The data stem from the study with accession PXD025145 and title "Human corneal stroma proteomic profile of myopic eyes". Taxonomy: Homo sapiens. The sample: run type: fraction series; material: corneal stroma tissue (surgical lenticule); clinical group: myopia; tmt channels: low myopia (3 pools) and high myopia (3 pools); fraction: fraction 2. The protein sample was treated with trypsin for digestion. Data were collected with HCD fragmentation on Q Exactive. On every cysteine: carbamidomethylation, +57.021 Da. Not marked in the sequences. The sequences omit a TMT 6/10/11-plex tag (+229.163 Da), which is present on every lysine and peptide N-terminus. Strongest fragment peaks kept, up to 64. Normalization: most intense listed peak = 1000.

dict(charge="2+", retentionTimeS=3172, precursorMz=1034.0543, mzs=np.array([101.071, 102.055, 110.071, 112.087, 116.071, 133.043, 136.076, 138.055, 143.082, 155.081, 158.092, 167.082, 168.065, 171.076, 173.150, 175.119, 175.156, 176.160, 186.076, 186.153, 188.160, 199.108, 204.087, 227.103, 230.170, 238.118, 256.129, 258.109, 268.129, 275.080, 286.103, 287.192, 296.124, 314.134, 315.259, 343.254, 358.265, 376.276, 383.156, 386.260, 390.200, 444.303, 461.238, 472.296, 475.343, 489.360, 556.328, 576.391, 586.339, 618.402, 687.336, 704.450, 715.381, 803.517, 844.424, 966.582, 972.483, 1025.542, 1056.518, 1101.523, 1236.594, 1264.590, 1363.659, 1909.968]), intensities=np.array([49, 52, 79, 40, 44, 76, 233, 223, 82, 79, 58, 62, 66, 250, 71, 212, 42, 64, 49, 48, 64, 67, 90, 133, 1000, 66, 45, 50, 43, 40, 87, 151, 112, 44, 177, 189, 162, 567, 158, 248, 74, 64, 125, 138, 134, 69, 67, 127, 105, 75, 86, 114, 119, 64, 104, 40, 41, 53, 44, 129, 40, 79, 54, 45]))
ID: IENEEQEYVQTVK 0.99
Modified residues: only the fixed ones; Elemental formula: C85[13C]8H149N19[15N]2O31; Theoretical neutral mass: 2066.0937 Da; Precursor mass error: +0.1 ppm; Explained intensity: 52%; Peptide ends: one end was not made by the enzyme; Stretches of unproven order: none
Identified fragments: 376.28 -> y(1); 475.34 -> y(2); 576.39 -> y(3); 704.45 -> y(4); 803.52 -> y(5); 966.58 -> y(6); 343.25 -> b(1); 472.30 -> b(2); 586.34 -> b(3); 715.38 -> b(4); 844.42 -> b(5); 972.48 -> b(6); 1101.52 -> b(7); 1264.59 -> b(8); 1363.66 -> b(9); 358.27 -> y(1)-H2O; 315.26 -> a(1); 444.30 -> a(2); 1236.59 -> a(8); 1025.54 -> precursor-NH3^2; 101.07 -> imm Q; 102.06 -> imm E; 136.08 -> imm Y; 230.17 -> intact tag